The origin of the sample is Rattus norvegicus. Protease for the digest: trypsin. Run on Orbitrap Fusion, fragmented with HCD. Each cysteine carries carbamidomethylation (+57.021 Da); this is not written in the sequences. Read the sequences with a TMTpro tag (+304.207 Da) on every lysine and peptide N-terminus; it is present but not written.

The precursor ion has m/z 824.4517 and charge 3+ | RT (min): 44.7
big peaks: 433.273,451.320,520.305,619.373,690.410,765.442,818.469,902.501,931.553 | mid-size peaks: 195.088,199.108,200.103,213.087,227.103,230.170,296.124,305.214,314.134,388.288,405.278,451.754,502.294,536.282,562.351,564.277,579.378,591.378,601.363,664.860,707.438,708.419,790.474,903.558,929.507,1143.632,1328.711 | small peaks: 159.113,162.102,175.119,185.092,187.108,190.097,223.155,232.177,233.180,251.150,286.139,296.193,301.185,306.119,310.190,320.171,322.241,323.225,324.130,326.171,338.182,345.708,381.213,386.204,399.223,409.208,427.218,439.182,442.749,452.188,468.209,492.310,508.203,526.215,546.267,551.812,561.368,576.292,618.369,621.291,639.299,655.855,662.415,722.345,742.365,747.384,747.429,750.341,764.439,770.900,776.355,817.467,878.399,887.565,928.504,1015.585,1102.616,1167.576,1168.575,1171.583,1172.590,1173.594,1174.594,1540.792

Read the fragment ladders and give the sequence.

The neutral mass calculated from the precursor m/z 824.4517 and charge 3+ is 2470.333 Da.

Starting from water plus a proton (19.018), the y series reads from the C-terminus:
y1 451.320: +432.302 = K(+304.21)
y2 579.378: +128.058 = Q
y3 708.419: +129.041 = E
y4 765.442: +57.023 = G
y5 902.501: +137.059 = H
y6 1015.585: +113.084 = L/I
y7 1102.616: +87.031 = S
y9 1328.711: +226.095 = maybe E + P; order not shown
y11 1540.792: +212.081 = maybe D + P; order not shown
Intact peptide (MH+) less the final y ion: 930.55 = unidentified residues

b series, read from the N-terminus, starting from a proton (1.007):
b1 433.273: +432.266 = Q with the terminal +304.21
b2 520.305: +87.032 = S
b3 619.373: +99.068 = V
b4 690.410: +71.037 = A
b5 818.469: +128.059 = Q
b6 931.553: +113.084 = L/I
b8 1143.632: +212.079 = maybe D + P; order not shown

Result: QSVAQL[gap 212.079][gap 226.095]SLHGEQK, incomplete where a mass is shown. L stands for leucine or isoleucine, which have the same mass.

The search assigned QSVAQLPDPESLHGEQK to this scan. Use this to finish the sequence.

212.079: PD, 212.080 by calculation
226.095: PE, 226.095 by calculation
Peptide mass: 2470.331 Da (calculated).

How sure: 99%
Fragment annotation: internal SV-CO 159.113; internal PD-CO 185.092; internal SV 187.108; internal HG 195.088; internal PE-CO 199.108; internal AQ 200.103; internal PD 213.087; internal LH-CO 223.155; internal PE 227.103; internal LH 251.150; internal PES-H2O 296.124; whole tag 305.214; internal HGE-H2O 306.119; internal PES 314.134; internal SLH-H2O 320.171; internal HGE 324.130; internal LPD 326.171; internal SLH 338.182; y3-H2O 2+ 345.708; internal SVAQ 386.204; a1 405.278; internal PESL 427.218; b1 433.273; internal PDPE 439.182; y5-H2O 2+ 442.749; y1 451.320; y5 2+ 451.754; internal HGEQ 452.188; a2 492.310; b2-H2O 502.294; b2 520.305; internal PDPES 526.215; y7 2+ 551.812; y2-H2O 561.368; y2-NH3 562.351; internal PESLH 564.277; y2 579.378; a3 591.378; b3-H2O 601.363; b3 619.373; internal PDPESL 639.299; y9-H2O 2+ 655.855; a4 662.415; y9 2+ 664.860; b4 690.410; y3 708.419; y4-H2O 747.429; y4 765.442; y11 2+ 770.900; a5 790.474; b5 818.469; y5 902.501; a6 903.558; b6 931.553; y6 1015.585; y7 1102.616; b8 1143.632; y9 1328.711; y11 1540.792